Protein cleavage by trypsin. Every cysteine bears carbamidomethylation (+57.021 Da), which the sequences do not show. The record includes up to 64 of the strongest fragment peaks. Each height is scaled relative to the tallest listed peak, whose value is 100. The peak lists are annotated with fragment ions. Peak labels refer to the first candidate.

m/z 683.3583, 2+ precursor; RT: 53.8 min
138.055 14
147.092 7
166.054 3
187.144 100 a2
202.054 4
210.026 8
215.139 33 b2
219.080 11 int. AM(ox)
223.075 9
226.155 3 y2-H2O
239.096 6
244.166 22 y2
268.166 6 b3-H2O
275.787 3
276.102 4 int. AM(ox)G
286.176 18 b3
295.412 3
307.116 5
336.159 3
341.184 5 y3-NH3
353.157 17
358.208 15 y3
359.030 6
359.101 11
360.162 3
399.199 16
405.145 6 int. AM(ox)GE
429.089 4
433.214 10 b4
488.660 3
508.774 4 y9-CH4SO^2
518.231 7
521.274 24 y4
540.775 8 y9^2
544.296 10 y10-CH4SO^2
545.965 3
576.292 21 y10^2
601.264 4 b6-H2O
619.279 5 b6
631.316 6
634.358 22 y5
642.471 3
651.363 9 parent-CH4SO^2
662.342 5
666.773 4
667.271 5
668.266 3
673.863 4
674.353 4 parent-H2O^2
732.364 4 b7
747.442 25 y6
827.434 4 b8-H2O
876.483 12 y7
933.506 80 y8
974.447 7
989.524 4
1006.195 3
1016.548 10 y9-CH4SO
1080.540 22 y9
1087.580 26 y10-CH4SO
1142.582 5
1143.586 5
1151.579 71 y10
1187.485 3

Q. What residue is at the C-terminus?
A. Lysine, i.e. K.

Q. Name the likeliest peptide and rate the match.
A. TIAM(ox)GELIYNPK (prob. 0.99)

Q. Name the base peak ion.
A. For m/z 187.144, the assignment is a2: the first 2 residues (TI), charge 1+, minus CO.

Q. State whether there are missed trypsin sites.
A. None were missed.

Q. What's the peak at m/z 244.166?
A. The ion at m/z 244.166 is y2, corresponding to the last 2 residues (PK), charge 1+.

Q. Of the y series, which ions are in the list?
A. y2, y3, y4, y5, y6, y7, y8, y9 and y10.